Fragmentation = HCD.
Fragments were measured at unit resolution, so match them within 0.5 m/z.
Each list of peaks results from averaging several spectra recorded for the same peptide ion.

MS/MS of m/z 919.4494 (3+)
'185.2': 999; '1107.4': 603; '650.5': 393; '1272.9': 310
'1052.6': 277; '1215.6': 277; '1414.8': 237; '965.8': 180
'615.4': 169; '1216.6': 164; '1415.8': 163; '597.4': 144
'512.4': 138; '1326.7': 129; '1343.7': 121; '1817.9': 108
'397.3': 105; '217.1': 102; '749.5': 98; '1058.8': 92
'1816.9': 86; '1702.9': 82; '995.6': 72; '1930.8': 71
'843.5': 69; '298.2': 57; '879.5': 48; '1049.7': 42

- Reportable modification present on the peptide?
  No modifications to list.

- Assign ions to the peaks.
  - a2, 185.2
- y20^2+, 1107.4
- y5, 650.5
- y23^2+, 1272.9
- y9, 1052.6
- y10, 1215.6
- y12, 1414.8
- y17^2+, 965.8
- b12^2+, 615.4
- y10 iso1, 1216.6
- y12 iso1, 1415.8
- y11-NH3, 1326.7
- y11, 1343.7
- y16 iso1, 1817.9
- y6, 749.5
- y19^2+, 1058.8
- y16, 1816.9
- y8, 995.6
- y19-H2O^2+, 1049.7

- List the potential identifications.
  LVTDDPSVIDSSLAQYGDMVYPDKK (prob. 0.99)

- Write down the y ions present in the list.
  y5, y6, y8, y9, y10, y11, y12, y16, y17, y19, y20 and y23.